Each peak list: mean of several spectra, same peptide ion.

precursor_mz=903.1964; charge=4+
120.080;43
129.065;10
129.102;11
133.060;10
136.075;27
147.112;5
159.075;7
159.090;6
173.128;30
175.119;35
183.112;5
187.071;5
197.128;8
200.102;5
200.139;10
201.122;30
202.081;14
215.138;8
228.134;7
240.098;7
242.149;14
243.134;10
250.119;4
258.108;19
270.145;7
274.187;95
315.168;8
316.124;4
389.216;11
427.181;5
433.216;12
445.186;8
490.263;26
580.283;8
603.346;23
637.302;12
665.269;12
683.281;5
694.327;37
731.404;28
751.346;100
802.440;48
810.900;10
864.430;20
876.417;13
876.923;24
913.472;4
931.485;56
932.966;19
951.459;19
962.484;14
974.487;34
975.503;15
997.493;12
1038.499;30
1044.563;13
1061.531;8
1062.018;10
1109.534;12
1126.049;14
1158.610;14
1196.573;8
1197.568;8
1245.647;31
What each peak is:
* 175.119 = y1
* 274.187 = y2
* 389.216 = y3
* 490.263 = y4
* 603.346 = y5
* 731.404 = y6
* 802.440 = y7
* 931.485 = y8
* 1044.563 = y9
* 1158.610 = y10
* 1245.647 = y11
* 243.134 = b2
* 751.346 = b18+++
* 913.472 = y8-H2O
* 215.138 = a2
* 173.128 = internal IS-CO
* 183.112 = internal IS-H2O
* 200.102 = internal AQ
* 200.139 = internal NL-CO
* 201.122 = internal IS
* 202.081 = internal SN
* 228.134 = internal NL
* 240.098 = internal QE-H2O
* 242.149 = internal QL
* 258.108 = internal QE
* 315.168 = internal ISN
* 136.075 = imm. Y
Assignment: LEDTKNRYC(cam)GQLQM(ox)IQEQISNLEAQITDVR (fairly confident, 90%)
PTMs: carbamidomethylation on C9 and oxidation on M14 | Explained intensity: 58% | Species: Homo sapiens | Order not shown by the fragments: L1-E2, D3-Q18

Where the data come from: Species of origin: Homo sapiens. Which fragmentation method? HCD.